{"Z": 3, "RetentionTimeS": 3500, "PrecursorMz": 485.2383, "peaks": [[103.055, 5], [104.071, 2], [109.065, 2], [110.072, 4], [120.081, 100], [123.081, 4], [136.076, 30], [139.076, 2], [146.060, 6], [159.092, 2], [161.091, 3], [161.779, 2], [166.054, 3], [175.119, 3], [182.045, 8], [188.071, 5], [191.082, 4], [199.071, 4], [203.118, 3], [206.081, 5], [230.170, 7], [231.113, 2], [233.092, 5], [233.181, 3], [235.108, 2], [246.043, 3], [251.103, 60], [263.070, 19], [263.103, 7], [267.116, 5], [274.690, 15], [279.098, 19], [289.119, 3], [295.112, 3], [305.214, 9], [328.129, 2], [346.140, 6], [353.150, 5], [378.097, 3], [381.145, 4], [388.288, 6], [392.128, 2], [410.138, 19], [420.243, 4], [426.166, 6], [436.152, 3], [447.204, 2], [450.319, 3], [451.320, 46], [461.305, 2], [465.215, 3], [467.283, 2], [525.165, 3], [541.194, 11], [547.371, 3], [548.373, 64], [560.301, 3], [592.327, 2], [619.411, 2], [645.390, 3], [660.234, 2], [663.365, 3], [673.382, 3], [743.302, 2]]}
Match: DYFDM[Oxidation]FAPK[TMTpro]
Confidence in the match: 0.99
Modifications: oxidation on M5 and a TMTpro tag on K9; Share of listed intensity explained: 72%; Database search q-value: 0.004; Taxon: Homo sapiens; Neutral mass: 1452.693 Da
Explained peaks:
451.320 → y1+
548.373 → y2+
274.690 → y2++
619.411 → y3+
279.098 → b2+
426.166 → b3+
541.194 → b4+
251.103 → a2+
235.108 → int. FD-CO
263.070 → int. DM[Oxidation]
263.103 → int. FD
267.116 → int. M[Oxidation]F-CO
295.112 → int. M[Oxidation]F
410.138 → int. FDM[Oxidation]
120.081 → immonium F
136.076 → immonium Y
305.214 → tag ion

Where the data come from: In terms of species, the sample is from Homo sapiens. Sample details: strain: PC3; fraction: 5. Cleaved with trypsin. Instrument used: Q Exactive. Fragmentation used: HCD.